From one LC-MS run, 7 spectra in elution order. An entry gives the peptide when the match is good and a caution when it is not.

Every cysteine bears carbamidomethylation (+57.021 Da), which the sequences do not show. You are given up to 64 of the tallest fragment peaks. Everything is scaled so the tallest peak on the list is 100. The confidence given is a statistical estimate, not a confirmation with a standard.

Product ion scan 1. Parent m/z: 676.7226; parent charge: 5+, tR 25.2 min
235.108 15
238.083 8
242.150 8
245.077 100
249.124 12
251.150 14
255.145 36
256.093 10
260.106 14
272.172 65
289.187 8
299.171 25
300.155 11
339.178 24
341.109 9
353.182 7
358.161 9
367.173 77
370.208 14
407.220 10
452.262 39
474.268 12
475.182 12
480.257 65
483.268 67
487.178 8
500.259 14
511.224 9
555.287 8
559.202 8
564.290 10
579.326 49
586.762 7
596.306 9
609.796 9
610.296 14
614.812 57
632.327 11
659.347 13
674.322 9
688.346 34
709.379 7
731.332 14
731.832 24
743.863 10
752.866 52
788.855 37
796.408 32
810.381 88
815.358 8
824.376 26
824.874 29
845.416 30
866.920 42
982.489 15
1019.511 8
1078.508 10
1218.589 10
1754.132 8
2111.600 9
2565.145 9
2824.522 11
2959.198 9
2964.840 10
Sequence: TGAHLVSTHNAEEN(+0.98)NALDEFTQWSSRPNPR (confidence 75%) or TGAHLVSTHNAEENN(+0.98)ALDEFTQWSSRPNPR (confidence 20%)
Measured neutral mass: 3378.577 Da
Annotation under the best match: 272.172 y2, 483.268 y4, 407.220 y7^2, 500.259 y8^2, 564.290 y9^2, 614.812 y10^2, 688.346 y11^2, 752.866 y12^2, 810.381 y13^2, 866.920 y14^2, 367.173 b4, 480.257 b5, 579.326 b6, 1218.589 b12, 609.796 b12^2, 674.322 b13^2, 731.832 b14^2, 788.855 b15^2, 824.376 b16^2, 255.145 y2-NH3, 709.379 y6-NH3, 796.408 y7-NH3, 982.489 y8-NH3, 555.287 y9-H2O^2, 743.863 y12-H2O^2, 815.358 b16-H2O^2, 339.178 a4, 452.262 a5, 245.077 int EN(+0.98), 249.124 int FT, 251.150 int HL, 299.171 int NAL, 300.155 int ALD, 358.161 int LDE, 610.296 b12^2 isotope, 824.874 b16^2 isotope

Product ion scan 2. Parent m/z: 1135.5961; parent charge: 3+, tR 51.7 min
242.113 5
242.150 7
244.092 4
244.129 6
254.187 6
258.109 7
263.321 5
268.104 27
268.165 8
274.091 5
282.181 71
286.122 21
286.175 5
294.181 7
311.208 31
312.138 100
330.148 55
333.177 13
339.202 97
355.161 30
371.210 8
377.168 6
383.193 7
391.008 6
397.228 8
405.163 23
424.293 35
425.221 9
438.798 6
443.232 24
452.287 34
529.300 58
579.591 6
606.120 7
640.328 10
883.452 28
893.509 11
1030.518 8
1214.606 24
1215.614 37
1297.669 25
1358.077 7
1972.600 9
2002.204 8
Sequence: no reliable match
Measured neutral mass: 3403.766 Da

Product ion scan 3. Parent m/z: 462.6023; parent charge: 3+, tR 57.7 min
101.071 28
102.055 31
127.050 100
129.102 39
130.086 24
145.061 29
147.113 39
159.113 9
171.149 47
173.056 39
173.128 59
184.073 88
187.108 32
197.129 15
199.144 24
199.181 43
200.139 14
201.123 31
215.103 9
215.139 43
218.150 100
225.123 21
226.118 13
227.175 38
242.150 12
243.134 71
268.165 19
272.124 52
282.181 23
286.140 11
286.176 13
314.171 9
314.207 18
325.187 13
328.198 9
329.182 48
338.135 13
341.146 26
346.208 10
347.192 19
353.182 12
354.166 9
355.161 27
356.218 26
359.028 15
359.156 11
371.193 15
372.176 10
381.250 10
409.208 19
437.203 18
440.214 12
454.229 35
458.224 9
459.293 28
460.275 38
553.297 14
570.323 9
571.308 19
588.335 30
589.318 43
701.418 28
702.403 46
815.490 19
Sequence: GDVVSILLELQ(+0.98)AK (confidence 80%)
Measured neutral mass: 1384.785 Da
Annotation: 147.113 y1, 218.150 y2, 347.192 y3, 460.275 y4, 589.318 y5, 702.403 y6, 815.490 y7, 173.056 b2, 272.124 b3, 371.193 b4, 458.224 b5, 571.308 b6, 129.102 y1-H2O, 130.086 y1-NH3, 200.139 y2-H2O, 201.123 y2-NH3, 329.182 y3-H2O, 353.182 b4-H2O, 440.214 b5-H2O, 553.297 b6-H2O, 145.061 a2, 268.165 int VVS-H2O, 286.176 int VVS, 314.171 int DVV, 314.207 int SIL, 354.166 int ELQ(+0.98)-H2O, 356.218 int LLE, 372.176 int ELQ(+0.98), 102.055 immonium E

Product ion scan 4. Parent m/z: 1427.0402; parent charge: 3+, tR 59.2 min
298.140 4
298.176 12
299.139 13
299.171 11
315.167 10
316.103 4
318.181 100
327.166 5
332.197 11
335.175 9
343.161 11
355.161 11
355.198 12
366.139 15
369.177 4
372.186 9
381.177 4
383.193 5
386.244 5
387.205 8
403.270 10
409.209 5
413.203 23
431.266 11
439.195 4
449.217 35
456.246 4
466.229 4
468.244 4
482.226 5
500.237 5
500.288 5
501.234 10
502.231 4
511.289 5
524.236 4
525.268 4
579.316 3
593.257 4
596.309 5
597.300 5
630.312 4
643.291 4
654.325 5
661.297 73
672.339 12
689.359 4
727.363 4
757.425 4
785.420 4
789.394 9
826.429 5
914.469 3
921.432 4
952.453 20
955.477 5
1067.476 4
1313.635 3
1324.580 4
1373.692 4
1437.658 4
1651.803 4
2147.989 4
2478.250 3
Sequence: VFALNSGLEPVTDSINVEIMNPDGITLLQEDYKPDNGMK selected as M+2 (confidence 50%) or VFALNSGLEPVTDSIN(+0.98)VEIMNPDGITLLQEDYKPDNGMK selected as M+1 (confidence 20%) or VFALN(+0.98)SGLEPVTDSINVEIMNPDGITLLQEDYKPDNGMK selected as M+1 (confidence 10%) or VFALNSGLEPVTDSINVEIMN(+0.98)PDGITLLQEDYKPDNGMK selected as M+1 (confidence 5%)
Measured neutral mass: 4278.099 Da (M+2 peak)
Annotation under the best match: 335.175 y3, 449.217 y4, 661.297 y6, 789.394 y7, 952.453 y8, 1067.476 y9, 1324.580 y11, 1437.658 y12, 1651.803 y14, 318.181 b3, 431.266 b4, 689.359 b7, 643.291 y6-H2O, 672.339 b7-NH3, 785.420 b8-NH3, 914.469 b9-NH3, 403.270 a4, 298.176 int PVT, 299.171 int ALN, 315.167 int LNS, 332.197 int FAL, 343.161 int NVE, 372.186 int LNSG, 383.193 int PDGI, 413.203 int PVTD, 456.246 int INVE, 500.237 int PVTDS

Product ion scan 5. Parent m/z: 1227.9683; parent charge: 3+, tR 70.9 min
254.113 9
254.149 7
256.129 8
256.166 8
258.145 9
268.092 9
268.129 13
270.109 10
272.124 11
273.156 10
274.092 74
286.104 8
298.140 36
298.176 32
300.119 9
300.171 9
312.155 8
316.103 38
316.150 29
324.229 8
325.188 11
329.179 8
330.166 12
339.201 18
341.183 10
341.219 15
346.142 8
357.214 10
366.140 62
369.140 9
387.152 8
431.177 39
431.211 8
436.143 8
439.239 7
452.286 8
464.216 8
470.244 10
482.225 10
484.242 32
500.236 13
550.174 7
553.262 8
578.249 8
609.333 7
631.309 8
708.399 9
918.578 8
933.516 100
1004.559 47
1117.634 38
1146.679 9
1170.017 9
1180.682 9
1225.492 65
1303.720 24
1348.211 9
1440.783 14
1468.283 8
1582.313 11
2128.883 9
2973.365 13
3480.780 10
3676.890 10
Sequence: TTLDSPTGLDFTDVLTNSFTIHWLAPGAVITGYR selected as M+2 (confidence 55%) or TTLDSPTGLDFTDVLTN(+0.98)SFTIHWLAPGAVITGYR selected as M+1 (confidence 5%)
Measured neutral mass: 3680.883 Da (M+2 peak)
Annotation under the best match: 609.333 y5, 708.399 y6, 933.516 y9, 1004.559 y10, 1117.634 y11, 1303.720 y12, 1440.783 y13, 431.211 b4, 298.176 b3-H2O, 500.236 b5-H2O, 256.129 int PTG, 298.140 int LDS-H2O, 300.119 int DSP, 312.155 int TLD-H2O, 316.150 int LDS, 325.188 int PGAV, 329.179 int LTN, 330.166 int TLD, 339.201 int LAPG, 341.219 int GAVI, 484.242 int PTGLD, 631.309 int PTGLDF

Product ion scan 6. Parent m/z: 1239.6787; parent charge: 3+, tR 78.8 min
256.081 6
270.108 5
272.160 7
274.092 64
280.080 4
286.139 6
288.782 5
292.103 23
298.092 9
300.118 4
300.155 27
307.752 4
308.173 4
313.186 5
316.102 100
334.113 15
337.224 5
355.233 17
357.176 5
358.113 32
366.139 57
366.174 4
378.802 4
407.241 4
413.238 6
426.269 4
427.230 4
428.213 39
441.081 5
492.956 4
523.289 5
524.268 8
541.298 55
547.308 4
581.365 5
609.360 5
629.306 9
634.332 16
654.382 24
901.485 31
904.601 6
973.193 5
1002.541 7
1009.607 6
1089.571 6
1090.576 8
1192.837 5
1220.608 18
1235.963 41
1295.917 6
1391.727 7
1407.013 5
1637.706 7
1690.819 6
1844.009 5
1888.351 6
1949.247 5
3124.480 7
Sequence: DAIQLIIQIAAANGIGHLVIGQDGIMSTPAVSCVIR selected as M+2 (confidence 80%) or DAIQLIIQIAAAN(+0.98)GIGHLVIGQDGIMSTPAVSCVIR selected as M+1 (confidence 5%)
Measured neutral mass: 3716.014 Da (M+2 peak)
Annotation under the best match: 547.308 y4, 634.332 y5, 901.485 y8, 1002.541 y9, 1089.571 y10, 1220.608 y11, 1690.819 y16, 300.155 b3, 428.213 b4, 541.298 b5, 654.382 b6, 523.289 b5-H2O, 524.268 b5-NH3, 272.160 a3, 286.139 int DGI, 308.173 int IGH, 313.186 int AIQ, 355.233 int IQL, 357.176 int STPA, 407.241 int GHLV, 426.269 int AIQL, 1090.576 y10 isotope

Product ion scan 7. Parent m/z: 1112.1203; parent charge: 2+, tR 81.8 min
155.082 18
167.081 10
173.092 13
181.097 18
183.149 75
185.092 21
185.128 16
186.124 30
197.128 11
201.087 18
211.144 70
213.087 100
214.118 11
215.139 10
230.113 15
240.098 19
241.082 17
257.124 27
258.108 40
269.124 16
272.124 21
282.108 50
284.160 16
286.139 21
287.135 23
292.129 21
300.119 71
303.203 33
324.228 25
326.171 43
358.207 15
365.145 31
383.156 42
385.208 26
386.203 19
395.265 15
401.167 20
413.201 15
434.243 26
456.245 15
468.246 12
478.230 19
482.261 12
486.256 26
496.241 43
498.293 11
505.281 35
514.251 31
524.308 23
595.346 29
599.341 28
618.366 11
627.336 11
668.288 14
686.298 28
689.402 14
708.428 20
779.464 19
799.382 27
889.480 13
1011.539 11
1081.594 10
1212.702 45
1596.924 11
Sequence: LPDSTLGDLVPLIAEALAMGVK (confidence 99%)
Measured neutral mass: 2222.226 Da
Specificity: one end was not made by the enzyme
Residues the ladder does not order: L1-P2, G7-D8, L9-V10, P11-I13, A14-E15, G20-K22
Annotation: 303.203 y3, 434.243 y4, 505.281 y5, 618.366 y6, 689.402 y7, 889.480 y9, 1212.702 y12, 211.144 b2, 326.171 b3, 413.201 b4, 514.251 b5, 627.336 b6, 799.382 b8, 1011.539 b10, 496.241 b5-H2O, 183.149 a2, 385.208 a4, 486.256 a5, 599.341 a6, 272.124 int AEA, 282.108 int PDS-H2O, 286.139 int LGD, 300.119 int PDS, 324.228 int PLI, 395.265 int PLIA, 401.167 int PDST, 524.308 int PLIAE, 595.346 int PLIAEA

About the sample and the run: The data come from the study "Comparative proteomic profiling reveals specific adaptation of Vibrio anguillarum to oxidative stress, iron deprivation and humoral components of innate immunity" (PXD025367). Sample details: organism: Vibrio anguillarum. Proteins were proteolysed with trypsin. Instrument: Q Exactive; fragmentation: HCD.